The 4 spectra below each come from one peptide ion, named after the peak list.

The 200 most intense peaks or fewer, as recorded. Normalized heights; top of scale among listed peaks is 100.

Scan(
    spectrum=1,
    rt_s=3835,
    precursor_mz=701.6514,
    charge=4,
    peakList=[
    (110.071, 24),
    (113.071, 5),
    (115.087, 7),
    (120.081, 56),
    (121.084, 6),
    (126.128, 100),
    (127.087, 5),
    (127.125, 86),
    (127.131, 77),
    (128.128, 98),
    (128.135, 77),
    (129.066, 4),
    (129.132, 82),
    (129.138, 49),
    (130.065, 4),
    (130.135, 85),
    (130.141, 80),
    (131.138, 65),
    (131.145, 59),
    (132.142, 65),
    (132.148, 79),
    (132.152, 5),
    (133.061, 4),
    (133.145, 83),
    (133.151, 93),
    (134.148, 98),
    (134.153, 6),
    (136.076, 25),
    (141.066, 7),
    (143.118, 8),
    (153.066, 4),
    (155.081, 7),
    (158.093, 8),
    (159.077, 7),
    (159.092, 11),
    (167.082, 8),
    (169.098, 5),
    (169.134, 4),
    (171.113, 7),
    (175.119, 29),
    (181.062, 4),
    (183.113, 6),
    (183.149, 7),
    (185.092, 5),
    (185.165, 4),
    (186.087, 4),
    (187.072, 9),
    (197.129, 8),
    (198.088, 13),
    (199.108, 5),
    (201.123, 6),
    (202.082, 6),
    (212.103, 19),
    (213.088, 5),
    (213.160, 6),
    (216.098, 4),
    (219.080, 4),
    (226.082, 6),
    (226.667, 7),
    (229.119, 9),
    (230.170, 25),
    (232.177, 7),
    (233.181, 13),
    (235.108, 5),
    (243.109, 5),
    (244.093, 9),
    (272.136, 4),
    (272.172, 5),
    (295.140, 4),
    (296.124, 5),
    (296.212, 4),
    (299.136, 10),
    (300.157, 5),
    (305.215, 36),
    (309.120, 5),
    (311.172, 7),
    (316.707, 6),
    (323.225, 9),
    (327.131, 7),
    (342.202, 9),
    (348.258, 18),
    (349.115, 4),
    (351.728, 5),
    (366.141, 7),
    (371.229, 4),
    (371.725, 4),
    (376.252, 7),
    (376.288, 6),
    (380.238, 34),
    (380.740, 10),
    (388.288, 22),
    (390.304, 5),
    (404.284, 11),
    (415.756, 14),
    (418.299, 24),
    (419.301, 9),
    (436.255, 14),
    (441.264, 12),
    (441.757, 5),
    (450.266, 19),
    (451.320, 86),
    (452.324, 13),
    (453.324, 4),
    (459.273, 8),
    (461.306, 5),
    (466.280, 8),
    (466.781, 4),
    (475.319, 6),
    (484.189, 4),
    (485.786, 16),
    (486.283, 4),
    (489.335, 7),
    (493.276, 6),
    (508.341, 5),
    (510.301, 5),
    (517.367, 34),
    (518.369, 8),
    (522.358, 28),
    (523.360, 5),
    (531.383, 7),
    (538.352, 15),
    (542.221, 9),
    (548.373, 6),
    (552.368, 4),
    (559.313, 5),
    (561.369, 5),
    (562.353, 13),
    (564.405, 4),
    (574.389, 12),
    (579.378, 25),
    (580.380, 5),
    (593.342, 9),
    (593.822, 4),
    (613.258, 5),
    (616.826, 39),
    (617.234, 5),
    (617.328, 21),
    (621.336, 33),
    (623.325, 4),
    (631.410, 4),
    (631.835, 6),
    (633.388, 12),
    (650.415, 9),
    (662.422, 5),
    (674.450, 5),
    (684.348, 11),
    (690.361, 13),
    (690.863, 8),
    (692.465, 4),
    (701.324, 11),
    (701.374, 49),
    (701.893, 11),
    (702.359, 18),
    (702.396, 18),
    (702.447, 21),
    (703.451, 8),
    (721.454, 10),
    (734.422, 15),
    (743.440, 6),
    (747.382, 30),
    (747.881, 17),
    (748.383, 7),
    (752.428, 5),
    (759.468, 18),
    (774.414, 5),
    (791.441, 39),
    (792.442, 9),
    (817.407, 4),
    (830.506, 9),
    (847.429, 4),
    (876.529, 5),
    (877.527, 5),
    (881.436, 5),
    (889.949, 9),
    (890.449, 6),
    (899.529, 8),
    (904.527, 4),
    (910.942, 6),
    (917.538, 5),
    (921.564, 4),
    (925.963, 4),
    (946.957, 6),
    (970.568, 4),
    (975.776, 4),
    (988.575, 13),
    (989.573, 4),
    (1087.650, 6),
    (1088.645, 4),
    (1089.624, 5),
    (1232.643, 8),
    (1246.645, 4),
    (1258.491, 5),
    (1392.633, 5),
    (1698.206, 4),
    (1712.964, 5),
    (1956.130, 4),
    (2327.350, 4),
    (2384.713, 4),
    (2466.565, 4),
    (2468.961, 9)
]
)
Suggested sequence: [TMTpro]-LVGQGASAVLLDLPNSGGEAQAK[TMTpro] (0.99)
Precursor mass error: +1.0 ppm
Protein match: 3-hydroxyacyl-CoA dehydrogenase type-2 (HSD17B10, Q99714)
Labelled peaks:
mz,ion
126.128,reporter ion
127.125,reporter ion
127.131,reporter ion
128.128,reporter ion
128.135,reporter ion
129.132,reporter ion
129.138,reporter ion
130.135,reporter ion
130.141,reporter ion
131.138,reporter ion
131.145,reporter ion
132.142,reporter ion
132.148,reporter ion
132.152,reporter ion
133.145,reporter ion
133.151,reporter ion
134.148,reporter ion
134.153,reporter ion
198.088,internal GAS-H2O
202.082,internal SGG
216.098,internal GAS
226.082,internal GGE-H2O
243.109,internal GQG
244.093,internal GGE
299.136,internal PNS
305.215,cleaved tag
342.202,internal LLD
371.229,internal SAVL
390.304,a1
418.299,b1
419.301,b1 M+1
451.320,y1
452.324,y1 M+1
453.324,y1 M+2
517.367,b2
518.369,b2 M+1
522.358,y2
523.360,y2 M+1
542.221,internal PNSGGE
574.389,b3
623.325,y10-NH3++
631.835,y10++
633.388,y3-NH3
650.415,y3
721.454,y4
759.468,b5
830.506,b6
899.529,b7-H2O
917.538,b7
970.568,b8-H2O
988.575,b8
989.573,b8 M+1
1087.650,b9
1088.645,b9 M+1

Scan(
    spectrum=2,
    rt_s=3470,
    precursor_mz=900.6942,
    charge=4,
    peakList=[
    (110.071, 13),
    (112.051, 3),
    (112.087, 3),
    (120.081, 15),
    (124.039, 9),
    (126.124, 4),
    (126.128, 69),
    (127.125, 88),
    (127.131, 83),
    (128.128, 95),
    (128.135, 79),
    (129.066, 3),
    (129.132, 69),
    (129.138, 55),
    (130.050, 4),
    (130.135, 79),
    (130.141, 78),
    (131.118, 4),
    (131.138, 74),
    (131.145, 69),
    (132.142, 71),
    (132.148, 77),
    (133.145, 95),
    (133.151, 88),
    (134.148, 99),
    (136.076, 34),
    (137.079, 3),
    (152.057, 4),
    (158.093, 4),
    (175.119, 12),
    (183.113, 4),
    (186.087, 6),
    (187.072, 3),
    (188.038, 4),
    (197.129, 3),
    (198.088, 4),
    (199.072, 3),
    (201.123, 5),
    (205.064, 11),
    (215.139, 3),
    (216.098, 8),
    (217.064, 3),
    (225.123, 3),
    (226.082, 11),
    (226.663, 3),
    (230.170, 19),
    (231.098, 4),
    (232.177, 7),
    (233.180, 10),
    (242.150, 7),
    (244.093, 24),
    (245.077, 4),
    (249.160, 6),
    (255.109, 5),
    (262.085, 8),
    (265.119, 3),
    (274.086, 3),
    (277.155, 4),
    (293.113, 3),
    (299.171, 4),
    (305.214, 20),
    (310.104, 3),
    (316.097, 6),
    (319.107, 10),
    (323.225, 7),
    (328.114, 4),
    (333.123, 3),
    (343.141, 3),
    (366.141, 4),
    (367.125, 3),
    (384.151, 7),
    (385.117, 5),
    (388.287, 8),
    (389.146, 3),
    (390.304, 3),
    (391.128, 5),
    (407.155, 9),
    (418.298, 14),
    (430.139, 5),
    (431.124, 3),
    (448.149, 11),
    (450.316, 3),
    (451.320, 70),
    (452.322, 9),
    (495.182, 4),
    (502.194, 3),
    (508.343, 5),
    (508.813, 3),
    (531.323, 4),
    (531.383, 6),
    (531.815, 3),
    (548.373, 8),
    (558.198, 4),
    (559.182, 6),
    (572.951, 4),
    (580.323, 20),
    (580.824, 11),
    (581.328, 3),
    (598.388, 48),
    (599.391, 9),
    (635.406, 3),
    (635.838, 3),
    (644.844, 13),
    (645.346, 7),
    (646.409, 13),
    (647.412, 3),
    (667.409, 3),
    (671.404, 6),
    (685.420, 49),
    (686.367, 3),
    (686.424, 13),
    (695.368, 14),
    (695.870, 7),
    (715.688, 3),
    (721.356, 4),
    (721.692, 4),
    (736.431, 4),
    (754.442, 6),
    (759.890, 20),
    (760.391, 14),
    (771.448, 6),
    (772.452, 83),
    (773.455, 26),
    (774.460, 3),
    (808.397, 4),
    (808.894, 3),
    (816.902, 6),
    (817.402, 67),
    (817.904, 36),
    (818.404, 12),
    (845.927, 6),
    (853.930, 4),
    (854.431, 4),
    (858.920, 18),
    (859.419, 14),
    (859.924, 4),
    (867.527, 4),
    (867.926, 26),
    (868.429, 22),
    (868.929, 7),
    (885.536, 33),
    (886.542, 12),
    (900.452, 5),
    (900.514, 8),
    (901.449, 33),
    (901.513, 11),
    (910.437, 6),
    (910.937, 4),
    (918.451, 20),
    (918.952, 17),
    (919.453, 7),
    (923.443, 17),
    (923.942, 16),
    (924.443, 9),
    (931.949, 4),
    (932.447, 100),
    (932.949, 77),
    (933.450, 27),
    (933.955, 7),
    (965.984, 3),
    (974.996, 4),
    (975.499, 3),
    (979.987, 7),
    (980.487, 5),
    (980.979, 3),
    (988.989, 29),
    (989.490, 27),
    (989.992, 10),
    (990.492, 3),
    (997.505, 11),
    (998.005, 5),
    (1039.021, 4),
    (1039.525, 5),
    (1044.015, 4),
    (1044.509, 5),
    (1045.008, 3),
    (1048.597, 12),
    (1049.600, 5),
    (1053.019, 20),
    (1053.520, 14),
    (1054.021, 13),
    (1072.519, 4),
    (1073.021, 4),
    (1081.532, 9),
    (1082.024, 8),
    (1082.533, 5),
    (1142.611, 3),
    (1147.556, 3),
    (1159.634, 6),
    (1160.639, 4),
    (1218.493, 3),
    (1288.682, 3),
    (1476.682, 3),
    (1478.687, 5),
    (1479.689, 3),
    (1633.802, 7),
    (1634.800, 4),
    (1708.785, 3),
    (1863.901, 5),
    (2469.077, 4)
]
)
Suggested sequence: [TMTpro]-LLDRNQDETEDTELQGM[Oxidation]NEYLSSFK[TMTpro] (0.99)
Precursor mass error: -3.3 ppm
Protein match: Chromodomain-helicase-DNA-binding protein 4 (CHD4, Q14839)
Labelled peaks:
mz,ion
112.087,immonium R-NH3
120.081,immonium F
126.124,reporter ion
126.128,reporter ion
127.125,reporter ion
127.131,reporter ion
128.128,reporter ion
128.135,reporter ion
129.132,reporter ion
129.138,reporter ion
130.135,reporter ion
130.141,reporter ion
131.138,reporter ion
131.145,reporter ion
132.142,reporter ion
132.148,reporter ion
133.145,reporter ion
133.151,reporter ion
134.148,reporter ion
136.076,immonium Y
137.079,immonium Y M+1
158.093,internal QG-CO
183.113,internal LS-H2O
186.087,internal QG
201.123,internal LS
205.064,internal GM[Oxidation]
216.098,internal QD-CO
231.098,internal ET
242.150,internal LQ
244.093,internal QD
245.077,internal DE
249.160,internal YL-CO
262.085,internal M[Oxidation]N
265.119,internal EY-CO
277.155,internal YL
293.113,internal EY
299.171,internal LQG
305.214,cleaved tag
319.107,internal GM[Oxidation]N
333.123,internal QGM[Oxidation]
389.146,internal NEY-H2O
390.304,a1
391.128,internal M[Oxidation]NE
407.155,internal NEY
418.298,b1
448.149,internal GM[Oxidation]NE
451.320,y1
452.322,y1 M+1
531.383,b2
580.323,b7++
580.824,b7++ M+1
581.328,b7++ M+2
598.388,y2
599.391,y2 M+1
635.838,b8-H2O++
644.844,b8++
645.346,b8++ M+1
646.409,b3
647.412,b3 M+1
667.409,y3-H2O
685.420,y3
686.367,b9-H2O++
686.424,y3 M+1
695.368,b9++
695.870,b9++ M+1
754.442,y4-H2O
759.890,b10++
760.391,b10++ M+1
772.452,y4
773.455,y4 M+1
774.460,y4 M+2
808.397,b11-H2O++
808.894,b11-H2O++ M+1
817.402,b11++
817.904,b11++ M+1
818.404,b11++ M+2
858.920,b12-H2O++
859.419,b12-H2O++ M+1
859.924,b12-H2O++ M+2
867.527,y5-H2O
867.926,b12++
868.429,b12++ M+1
868.929,b12++ M+2
885.536,y5
886.542,y5 M+1
923.443,b13-H2O++
923.942,b13-H2O++ M+1
924.443,b13-H2O++ M+2
932.447,b13++
932.949,b13++ M+1
933.450,b13++ M+2
933.955,b13++ M+3
979.987,b14-H2O++
980.487,b14-H2O++ M+1
988.989,b14++
989.490,b14++ M+1
989.992,b14++ M+2
990.492,b14++ M+3
1044.015,b15-H2O++
1044.509,b15-H2O++ M+1
1045.008,b15-H2O++ M+2
1048.597,y6
1049.600,y6 M+1
1053.019,b15++
1053.520,b15++ M+1
1054.021,b15++ M+2
1072.519,b16-H2O++
1073.021,b16-H2O++ M+1
1081.532,b16++
1142.611,b7-NH3
1159.634,b7
1160.639,b7 M+1
1288.682,b8
1633.802,b11
1634.800,b11 M+1
1863.901,b13

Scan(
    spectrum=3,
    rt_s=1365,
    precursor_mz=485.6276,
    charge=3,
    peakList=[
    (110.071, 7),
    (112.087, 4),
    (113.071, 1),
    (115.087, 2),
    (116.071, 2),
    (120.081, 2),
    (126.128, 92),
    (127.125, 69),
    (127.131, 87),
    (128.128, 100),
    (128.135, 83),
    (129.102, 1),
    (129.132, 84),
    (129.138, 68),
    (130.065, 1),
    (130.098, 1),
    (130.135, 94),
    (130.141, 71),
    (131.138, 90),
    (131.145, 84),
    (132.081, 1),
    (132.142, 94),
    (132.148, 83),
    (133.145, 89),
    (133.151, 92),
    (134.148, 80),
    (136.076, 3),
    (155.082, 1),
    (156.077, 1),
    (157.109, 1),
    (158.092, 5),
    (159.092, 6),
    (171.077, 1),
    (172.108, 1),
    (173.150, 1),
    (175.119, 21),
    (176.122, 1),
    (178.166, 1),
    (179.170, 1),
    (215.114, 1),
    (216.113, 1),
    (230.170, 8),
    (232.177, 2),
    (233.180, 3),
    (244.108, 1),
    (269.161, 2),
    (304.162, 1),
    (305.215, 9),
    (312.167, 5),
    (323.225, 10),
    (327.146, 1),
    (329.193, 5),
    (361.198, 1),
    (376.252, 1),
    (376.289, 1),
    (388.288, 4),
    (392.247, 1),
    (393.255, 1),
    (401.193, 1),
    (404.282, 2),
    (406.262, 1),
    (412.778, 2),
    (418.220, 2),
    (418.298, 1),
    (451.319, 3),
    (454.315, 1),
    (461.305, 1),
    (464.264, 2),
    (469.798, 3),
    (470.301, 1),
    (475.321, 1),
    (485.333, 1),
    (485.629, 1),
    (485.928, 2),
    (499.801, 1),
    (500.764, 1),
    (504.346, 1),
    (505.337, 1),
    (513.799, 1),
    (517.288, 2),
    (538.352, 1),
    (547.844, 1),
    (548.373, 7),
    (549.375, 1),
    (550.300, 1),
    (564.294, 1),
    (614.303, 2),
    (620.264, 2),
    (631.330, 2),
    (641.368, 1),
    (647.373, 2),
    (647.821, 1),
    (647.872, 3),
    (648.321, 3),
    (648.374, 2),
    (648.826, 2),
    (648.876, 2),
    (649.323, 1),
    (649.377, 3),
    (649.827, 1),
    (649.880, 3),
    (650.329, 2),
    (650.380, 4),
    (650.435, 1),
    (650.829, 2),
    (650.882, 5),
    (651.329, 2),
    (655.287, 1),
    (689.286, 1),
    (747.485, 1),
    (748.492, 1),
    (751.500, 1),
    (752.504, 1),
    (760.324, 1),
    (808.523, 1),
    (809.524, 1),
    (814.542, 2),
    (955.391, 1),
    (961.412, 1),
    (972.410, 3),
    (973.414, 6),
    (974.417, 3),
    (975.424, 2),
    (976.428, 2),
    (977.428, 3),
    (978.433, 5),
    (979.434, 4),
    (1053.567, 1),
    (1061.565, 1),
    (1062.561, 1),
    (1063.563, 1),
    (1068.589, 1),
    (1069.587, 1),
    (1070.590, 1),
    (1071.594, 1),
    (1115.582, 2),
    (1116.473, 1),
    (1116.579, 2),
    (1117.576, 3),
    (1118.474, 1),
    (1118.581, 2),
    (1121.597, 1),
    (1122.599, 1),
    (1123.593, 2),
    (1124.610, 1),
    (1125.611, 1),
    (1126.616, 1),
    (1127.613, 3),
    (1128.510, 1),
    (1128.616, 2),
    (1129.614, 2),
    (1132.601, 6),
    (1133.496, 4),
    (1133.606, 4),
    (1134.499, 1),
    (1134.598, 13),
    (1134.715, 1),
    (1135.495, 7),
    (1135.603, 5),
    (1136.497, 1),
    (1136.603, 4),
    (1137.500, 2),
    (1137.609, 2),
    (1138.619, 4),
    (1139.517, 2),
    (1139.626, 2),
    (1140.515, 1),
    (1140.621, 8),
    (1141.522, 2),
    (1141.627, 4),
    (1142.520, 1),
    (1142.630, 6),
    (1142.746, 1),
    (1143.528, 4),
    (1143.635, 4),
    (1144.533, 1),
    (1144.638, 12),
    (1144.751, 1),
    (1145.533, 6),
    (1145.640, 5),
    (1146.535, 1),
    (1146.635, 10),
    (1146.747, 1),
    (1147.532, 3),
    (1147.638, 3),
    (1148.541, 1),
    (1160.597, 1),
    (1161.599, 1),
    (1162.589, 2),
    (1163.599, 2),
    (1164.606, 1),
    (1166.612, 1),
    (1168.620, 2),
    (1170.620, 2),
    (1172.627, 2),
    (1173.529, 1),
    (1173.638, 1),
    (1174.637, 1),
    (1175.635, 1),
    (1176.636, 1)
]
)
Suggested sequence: [TMTpro]-SK[TMTpro]NVGWR (0.90)
Precursor mass error: -2.8 ppm
Protein match: DNA repair nuclease/redox regulator APEX1 (APEX1, P27695)
Labelled peaks:
mz,ion
112.087,immonium R-NH3
126.128,reporter ion
127.125,reporter ion
127.131,reporter ion
128.128,reporter ion
128.135,reporter ion
129.132,reporter ion
129.138,reporter ion
130.135,reporter ion
130.141,reporter ion
131.138,reporter ion
131.145,reporter ion
132.142,reporter ion
132.148,reporter ion
133.145,reporter ion
133.151,reporter ion
134.148,reporter ion
157.109,y1-H2O
158.092,y1-NH3
159.092,immonium W
175.119,y1
176.122,y1 M+1
305.215,cleaved tag
361.198,y2
392.247,b1
401.193,y3-NH3
412.778,b2++
418.220,y3
469.798,b3++
470.301,b3++ M+1
485.629,prec+++
517.288,y4
547.844,b5++
614.303,y5-NH3
631.330,y5

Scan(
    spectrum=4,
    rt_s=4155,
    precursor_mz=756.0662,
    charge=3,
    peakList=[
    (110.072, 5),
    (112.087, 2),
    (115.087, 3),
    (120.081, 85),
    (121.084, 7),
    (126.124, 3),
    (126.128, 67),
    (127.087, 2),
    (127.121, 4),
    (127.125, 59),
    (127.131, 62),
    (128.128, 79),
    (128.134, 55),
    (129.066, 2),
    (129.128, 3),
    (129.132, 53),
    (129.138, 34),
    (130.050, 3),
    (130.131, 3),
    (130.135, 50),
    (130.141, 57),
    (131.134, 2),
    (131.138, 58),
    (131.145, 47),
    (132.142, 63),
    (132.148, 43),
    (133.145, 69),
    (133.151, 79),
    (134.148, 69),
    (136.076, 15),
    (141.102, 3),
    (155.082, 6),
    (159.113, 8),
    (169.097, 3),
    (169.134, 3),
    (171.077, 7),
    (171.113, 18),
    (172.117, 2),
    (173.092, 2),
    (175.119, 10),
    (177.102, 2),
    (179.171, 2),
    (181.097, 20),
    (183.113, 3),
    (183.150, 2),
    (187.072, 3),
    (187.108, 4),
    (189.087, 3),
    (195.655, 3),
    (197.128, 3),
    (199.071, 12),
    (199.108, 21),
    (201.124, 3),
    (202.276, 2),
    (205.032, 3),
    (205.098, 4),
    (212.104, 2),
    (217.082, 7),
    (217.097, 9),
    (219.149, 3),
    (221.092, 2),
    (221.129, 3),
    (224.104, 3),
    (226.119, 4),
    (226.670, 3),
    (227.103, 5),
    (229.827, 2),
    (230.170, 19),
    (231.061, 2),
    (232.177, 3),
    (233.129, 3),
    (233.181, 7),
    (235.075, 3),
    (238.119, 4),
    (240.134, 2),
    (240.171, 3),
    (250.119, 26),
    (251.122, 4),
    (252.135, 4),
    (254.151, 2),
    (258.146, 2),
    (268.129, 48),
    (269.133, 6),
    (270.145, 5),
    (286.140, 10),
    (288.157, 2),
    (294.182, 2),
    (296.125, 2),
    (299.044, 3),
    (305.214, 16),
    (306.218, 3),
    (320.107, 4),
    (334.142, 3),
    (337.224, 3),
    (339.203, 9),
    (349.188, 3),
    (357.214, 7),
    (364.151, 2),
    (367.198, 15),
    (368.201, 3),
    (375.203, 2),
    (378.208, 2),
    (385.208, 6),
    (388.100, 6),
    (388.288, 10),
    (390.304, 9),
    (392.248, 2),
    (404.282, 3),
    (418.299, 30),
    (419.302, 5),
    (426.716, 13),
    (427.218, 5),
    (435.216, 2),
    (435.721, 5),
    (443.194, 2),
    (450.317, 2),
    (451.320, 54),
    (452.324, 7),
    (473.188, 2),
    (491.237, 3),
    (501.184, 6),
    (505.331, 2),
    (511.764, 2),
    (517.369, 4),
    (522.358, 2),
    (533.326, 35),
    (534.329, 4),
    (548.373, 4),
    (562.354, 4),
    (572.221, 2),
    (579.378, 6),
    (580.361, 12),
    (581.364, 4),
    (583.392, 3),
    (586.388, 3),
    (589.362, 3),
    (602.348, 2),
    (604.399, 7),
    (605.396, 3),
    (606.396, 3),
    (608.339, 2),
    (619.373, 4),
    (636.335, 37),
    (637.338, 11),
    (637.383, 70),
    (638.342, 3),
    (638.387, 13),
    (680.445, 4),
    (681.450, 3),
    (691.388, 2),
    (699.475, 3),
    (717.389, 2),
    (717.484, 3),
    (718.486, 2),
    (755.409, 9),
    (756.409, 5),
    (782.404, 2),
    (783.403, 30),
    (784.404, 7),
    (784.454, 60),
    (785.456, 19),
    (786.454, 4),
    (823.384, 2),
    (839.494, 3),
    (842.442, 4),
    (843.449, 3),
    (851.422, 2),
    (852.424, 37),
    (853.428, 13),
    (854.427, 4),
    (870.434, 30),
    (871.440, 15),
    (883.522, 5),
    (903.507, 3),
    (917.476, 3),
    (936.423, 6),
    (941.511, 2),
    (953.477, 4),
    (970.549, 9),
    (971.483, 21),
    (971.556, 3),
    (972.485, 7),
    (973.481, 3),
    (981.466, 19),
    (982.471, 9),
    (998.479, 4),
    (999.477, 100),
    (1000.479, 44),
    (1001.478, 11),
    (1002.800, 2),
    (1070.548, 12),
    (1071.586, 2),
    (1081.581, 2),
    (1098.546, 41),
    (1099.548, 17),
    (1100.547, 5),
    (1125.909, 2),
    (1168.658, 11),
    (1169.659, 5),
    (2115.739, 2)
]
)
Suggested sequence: [TMTpro]-IDCFSEVPTSVFGEK[TMTpro] (0.99)
Precursor mass error: -3.5 ppm
Protein match: Nucleolar protein 56 (NOP56, O00567)
Labelled peaks:
mz,ion
120.081,immonium F
121.084,immonium F M+1
126.124,reporter ion
126.128,reporter ion
127.121,reporter ion
127.125,reporter ion
127.131,reporter ion
128.128,reporter ion
128.134,reporter ion
129.128,reporter ion
129.132,reporter ion
129.138,reporter ion
130.131,reporter ion
130.135,reporter ion
130.141,reporter ion
131.134,reporter ion
131.138,reporter ion
131.145,reporter ion
132.142,reporter ion
132.148,reporter ion
133.145,reporter ion
133.151,reporter ion
134.148,reporter ion
159.113,internal SV-CO
169.097,internal SV-H2O
169.134,internal VP-CO
171.077,internal TS-H2O
171.113,internal PT-CO
172.117,internal PT-CO M+1
177.102,internal FG-CO
181.097,internal PT-H2O
187.072,internal GE
187.108,internal SV
189.087,internal TS
197.128,internal VP
199.071,internal SE-H2O
199.108,internal PT
205.098,internal FG
217.082,internal SE
268.129,internal PTS-H2O
269.133,internal PTS-H2O M+1
270.145,internal TSV-H2O
286.140,internal PTS
288.157,internal TSV
305.214,cleaved tag
306.218,cleaved tag M+1
334.142,internal FGE
364.151,internal FSE
385.208,internal VPTS
390.304,a1
418.299,b1
419.302,b1 M+1
427.218,internal EVPT
451.320,y1
452.324,y1 M+1
505.331,a2
533.326,b2
534.329,b2 M+1
562.354,y2-H2O
580.361,y2
581.364,y2 M+1
608.339,a3
619.373,y3-H2O
636.335,b3
637.338,b3 M+1
637.383,y3
638.342,b3 M+2
638.387,y3 M+1
755.409,a4
756.409,a4 M+1
783.403,b4
784.404,b4 M+1
784.454,y4
785.456,y4 M+1
786.454,y4 M+2
842.442,a5
843.449,a5 M+1
852.424,b5-H2O
853.428,b5-H2O M+1
854.427,b5-H2O M+2
870.434,b5
871.440,b5 M+1
883.522,y5
970.549,y6
971.483,a6
971.556,y6 M+1
972.485,a6 M+1
973.481,a6 M+2
981.466,b6-H2O
982.471,b6-H2O M+1
999.477,b6
1000.479,b6 M+1
1001.478,b6 M+2
1070.548,a7
1098.546,b7
1099.548,b7 M+1
1100.547,b7 M+2
1168.658,y8
1169.659,y8 M+1

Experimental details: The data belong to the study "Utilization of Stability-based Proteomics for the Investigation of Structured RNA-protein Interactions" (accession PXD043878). Species: Homo sapiens. The sample was digested using trypsin. Instrument = Orbitrap Exploris 480; fragmentation = HCD.